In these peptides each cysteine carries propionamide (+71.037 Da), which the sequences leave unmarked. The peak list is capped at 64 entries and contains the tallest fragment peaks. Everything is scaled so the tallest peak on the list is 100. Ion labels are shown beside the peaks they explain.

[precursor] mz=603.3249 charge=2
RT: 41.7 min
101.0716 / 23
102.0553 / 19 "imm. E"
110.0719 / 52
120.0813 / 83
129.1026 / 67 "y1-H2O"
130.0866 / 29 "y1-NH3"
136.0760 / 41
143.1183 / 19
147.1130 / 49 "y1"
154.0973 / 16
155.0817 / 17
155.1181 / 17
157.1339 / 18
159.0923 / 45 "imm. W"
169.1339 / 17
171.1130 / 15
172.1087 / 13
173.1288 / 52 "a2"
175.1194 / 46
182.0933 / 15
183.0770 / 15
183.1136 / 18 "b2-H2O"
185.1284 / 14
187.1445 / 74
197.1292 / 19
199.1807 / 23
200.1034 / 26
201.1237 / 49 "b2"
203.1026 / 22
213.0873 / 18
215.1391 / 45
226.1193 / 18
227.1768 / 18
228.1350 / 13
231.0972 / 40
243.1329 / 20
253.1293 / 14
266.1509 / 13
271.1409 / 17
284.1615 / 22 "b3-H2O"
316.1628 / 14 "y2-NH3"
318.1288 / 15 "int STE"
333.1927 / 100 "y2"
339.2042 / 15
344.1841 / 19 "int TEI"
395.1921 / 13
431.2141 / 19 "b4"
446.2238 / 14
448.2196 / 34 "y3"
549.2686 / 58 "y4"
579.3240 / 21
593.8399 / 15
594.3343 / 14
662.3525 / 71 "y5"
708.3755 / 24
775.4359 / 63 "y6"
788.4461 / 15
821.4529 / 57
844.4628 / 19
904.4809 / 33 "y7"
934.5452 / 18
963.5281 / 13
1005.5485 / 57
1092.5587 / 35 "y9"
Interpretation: LSTEILTDWK
Est. probability: 99%
Not ruled out: nothing close
Modifications: none
Calculated monoisotopic mass: 1204.6340 Da
Intensity explained: 43%
Backbone bonds with an ion: 9 of 9
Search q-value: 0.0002
Residues whose order the peaks leave open: none

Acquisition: The protein sample was treated with trypsin for digestion. MS/MS acquired on Q Exactive.